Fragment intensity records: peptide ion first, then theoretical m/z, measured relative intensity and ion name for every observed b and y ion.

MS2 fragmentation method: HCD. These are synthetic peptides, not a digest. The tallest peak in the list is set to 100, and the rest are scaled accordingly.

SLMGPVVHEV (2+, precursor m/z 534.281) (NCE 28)
	118.09 / 10.7 = y1
	201.12 / 72.1 = b2
	332.16 / 6.9 = b3
	340.19 / 33.1 = y6++
	368.70 / 3.7 = y7++
	384.19 / 34.1 = y3
	389.19 / 3.8 = b4
	434.22 / 17.6 = y8++
	483.26 / 13.2 = y4
	582.32 / 3.6 = y5
	679.38 / 50.8 = y6
	736.40 / 100.0 = y7
	867.44 / 99.9 = y8

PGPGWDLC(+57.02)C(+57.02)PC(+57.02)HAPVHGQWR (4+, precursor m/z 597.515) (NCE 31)
	155.08 / 58.0 = b2
	175.12 / 26.4 = y1
	245.13 / 7.7 = y3++
	342.17 / 27.9 = y5++
	440.23 / 13.9 = y7++
	448.88 / 14.9 = y11+++
	475.75 / 9.6 = y8++
	495.24 / 11.2 = b5
	502.23 / 8.8 = y12+++
	544.28 / 38.4 = y9++
	546.28 / 60.6 = y4
	593.27 / 34.5 = y14+++
	610.26 / 38.2 = b6
	631.61 / 10.1 = y15+++
	672.82 / 82.3 = y11++
	683.34 / 29.4 = y5
	723.35 / 28.9 = b7
	744.99 / 26.9 = y18+++
	752.84 / 28.7 = y12++
	832.85 / 52.5 = y13++
	879.46 / 100.0 = y7
	889.40 / 11.9 = y14++
	946.91 / 36.8 = y15++
	950.50 / 14.0 = y8
	1087.55 / 10.7 = y9

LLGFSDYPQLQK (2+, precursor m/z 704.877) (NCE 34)
	147.11 / 65.3 = y1
	227.18 / 100.0 = b2
	275.17 / 16.1 = y2
	284.20 / 49.9 = b3
	388.26 / 17.0 = y3
	613.37 / 92.9 = y5
	648.34 / 15.0 = y11++
	776.43 / 41.1 = y6
	891.46 / 23.8 = y7
	978.49 / 45.8 = y8
	1125.56 / 14.3 = y9
	1182.58 / 52.5 = y10